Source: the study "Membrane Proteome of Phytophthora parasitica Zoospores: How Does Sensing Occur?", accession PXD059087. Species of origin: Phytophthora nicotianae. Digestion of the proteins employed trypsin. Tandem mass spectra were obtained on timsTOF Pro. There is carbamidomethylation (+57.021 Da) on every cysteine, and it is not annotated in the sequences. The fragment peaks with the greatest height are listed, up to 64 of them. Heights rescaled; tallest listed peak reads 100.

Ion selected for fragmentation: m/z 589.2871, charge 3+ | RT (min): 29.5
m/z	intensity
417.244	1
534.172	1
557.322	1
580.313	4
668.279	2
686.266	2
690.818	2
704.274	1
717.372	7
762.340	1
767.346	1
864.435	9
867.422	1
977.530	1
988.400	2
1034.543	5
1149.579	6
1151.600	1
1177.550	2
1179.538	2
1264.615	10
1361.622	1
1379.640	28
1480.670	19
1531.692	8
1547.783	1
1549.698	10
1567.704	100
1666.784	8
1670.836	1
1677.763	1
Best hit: VVSTN(deam)DDGLFHYEIR (probable, 95%)
Theoretical neutral mass: 1764.8319 Da
Error: +4.3 ppm
Cleavages seen: 12 of 14
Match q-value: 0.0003
Observed mass: 1764.839 Da
Peak labels:
  417.24 y3
  580.31 y4
  717.37 y5
  864.44 y6
  977.53 y7
  1034.54 y8
  1149.58 y9
  1264.62 y10
  1361.62 y11-H2O
  1379.64 y11
  1480.67 y12
  1549.70 y13-H2O
  1567.70 y13
  1666.78 y14